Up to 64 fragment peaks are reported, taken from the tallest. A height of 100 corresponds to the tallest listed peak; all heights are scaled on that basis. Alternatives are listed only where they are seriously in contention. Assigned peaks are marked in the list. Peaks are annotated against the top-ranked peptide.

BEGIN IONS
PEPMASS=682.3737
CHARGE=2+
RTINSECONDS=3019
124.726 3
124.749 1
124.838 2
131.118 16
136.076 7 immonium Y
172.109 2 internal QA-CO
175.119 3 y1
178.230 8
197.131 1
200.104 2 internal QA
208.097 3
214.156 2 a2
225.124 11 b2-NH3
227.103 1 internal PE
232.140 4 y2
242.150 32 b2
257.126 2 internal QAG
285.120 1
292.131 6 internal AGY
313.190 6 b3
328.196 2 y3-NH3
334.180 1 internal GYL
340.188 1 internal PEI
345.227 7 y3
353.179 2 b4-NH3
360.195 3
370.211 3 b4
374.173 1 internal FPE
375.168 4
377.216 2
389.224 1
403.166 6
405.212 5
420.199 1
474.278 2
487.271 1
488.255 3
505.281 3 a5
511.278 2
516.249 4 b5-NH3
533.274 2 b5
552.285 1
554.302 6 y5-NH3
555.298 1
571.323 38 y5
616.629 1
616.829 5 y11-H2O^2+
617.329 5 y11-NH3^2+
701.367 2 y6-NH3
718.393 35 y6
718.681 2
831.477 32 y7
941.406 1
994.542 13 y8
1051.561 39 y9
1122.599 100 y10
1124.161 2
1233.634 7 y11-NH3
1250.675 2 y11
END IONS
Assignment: LQAGYLFPEIGR
Match confidence: near certain
Chemical formula: C64H98N16O17
Monoisotopic mass: 1362.7296 Da
Backbone bonds with an ion: 10 of 11
Source protein: Uncharacterized protein (I4F81_006830, A0ACC3C2U9)
Order not shown by the fragments: P8-E9

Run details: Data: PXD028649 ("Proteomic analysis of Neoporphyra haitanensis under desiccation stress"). Taxonomy: Pyropia haitanensis. The sample: material: thalli; treatment: desiccation to 5% relative water content. The proteins were cleaved with trypsin. Measured on Orbitrap Fusion Lumos (HCD).